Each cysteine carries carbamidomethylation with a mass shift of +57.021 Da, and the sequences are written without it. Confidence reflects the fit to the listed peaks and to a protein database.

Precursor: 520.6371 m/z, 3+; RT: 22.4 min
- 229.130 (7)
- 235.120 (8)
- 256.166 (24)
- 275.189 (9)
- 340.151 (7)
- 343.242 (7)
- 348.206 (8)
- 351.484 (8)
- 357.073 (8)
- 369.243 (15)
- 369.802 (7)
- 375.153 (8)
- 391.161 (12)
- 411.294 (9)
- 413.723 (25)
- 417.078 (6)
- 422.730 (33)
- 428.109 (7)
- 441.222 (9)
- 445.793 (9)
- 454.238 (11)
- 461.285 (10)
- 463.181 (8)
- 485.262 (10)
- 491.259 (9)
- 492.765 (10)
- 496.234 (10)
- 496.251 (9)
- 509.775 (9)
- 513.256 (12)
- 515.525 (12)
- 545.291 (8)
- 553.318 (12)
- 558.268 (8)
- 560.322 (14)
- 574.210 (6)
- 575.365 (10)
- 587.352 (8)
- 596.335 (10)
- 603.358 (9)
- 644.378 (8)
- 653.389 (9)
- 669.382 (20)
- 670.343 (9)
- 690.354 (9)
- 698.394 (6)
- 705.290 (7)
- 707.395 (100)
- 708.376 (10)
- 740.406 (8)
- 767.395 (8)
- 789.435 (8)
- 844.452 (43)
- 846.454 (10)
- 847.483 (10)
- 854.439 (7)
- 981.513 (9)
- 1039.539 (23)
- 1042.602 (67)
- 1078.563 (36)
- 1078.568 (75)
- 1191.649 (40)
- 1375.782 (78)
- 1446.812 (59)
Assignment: IAALLPHHPQIGHR [0.99]
Modified residues: none; Chemical formula: C71H114N24O16; Intensity explained: 45%; Bonds covered: 8 of 13; Protein's organism: Caulobacter vibrioides; Observed mass: 1558.889 Da
Fragment matches:
- 229.130 (7) [unknown]
- 235.120 (8) [internal PH]
- 256.166 (24) [b3]
- 275.189 (9) [unknown]
- 340.151 (7) [unknown]
- 343.242 (7) [unknown]
- 348.206 (8) [internal LPH]
- 351.484 (8) [unknown]
- 357.073 (8) [unknown]
- 369.243 (15) [unknown]
- 369.802 (7) [unknown]
- 375.153 (8) [unknown]
- 391.161 (12) [unknown]
- 411.294 (9) [unknown]
- 413.723 (25) [unknown]
- 417.078 (6) [unknown]
- 422.730 (33) [y7^2]
- 428.109 (7) [unknown]
- 441.222 (9) [unknown]
- 445.793 (9) [unknown]
- 454.238 (11) [unknown]
- 461.285 (10) [internal LLPH]
- 463.181 (8) [unknown]
- 485.262 (10) [internal LPHH]
- 491.259 (9) [y8^2]
- 492.765 (10) [unknown]
- 496.234 (10) [unknown]
- 496.251 (9) [unknown]
- 509.775 (9) [unknown]
- 513.256 (12) [unknown]
- 515.525 (12) [unknown]
- 545.291 (8) [unknown]
- 553.318 (12) [unknown]
- 558.268 (8) [unknown]
- 560.322 (14) [unknown]
- 574.210 (6) [unknown]
- 575.365 (10) [unknown]
- 587.352 (8) [b11-H2O^2]
- 596.335 (10) [y10^2]
- 603.358 (9) [unknown]
- 644.378 (8) [unknown]
- 653.389 (9) [unknown]
- 669.382 (20) [unknown]
- 670.343 (9) [unknown]
- 690.354 (9) [unknown]
- 698.394 (6) [unknown]
- 705.290 (7) [unknown]
- 707.395 (100) [y6]
- 708.376 (10) [unknown]
- 740.406 (8) [unknown]
- 767.395 (8) [unknown]
- 789.435 (8) [unknown]
- 844.452 (43) [y7]
- 846.454 (10) [unknown]
- 847.483 (10) [unknown]
- 854.439 (7) [unknown]
- 981.513 (9) [y8]
- 1039.539 (23) [unknown]
- 1042.602 (67) [unknown]
- 1078.563 (36) [y9]
- 1078.568 (75) [unknown]
- 1191.649 (40) [y10]
- 1375.782 (78) [y12]
- 1446.812 (59) [y13]

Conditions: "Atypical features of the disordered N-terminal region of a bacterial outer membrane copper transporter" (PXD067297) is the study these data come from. organism=Caulobacter vibrioides NA1000. Conditions of this sample: strain: NA1000; medium: PYE. The digest was prepared with trypsin. The measurements were made on timsTOF Pro.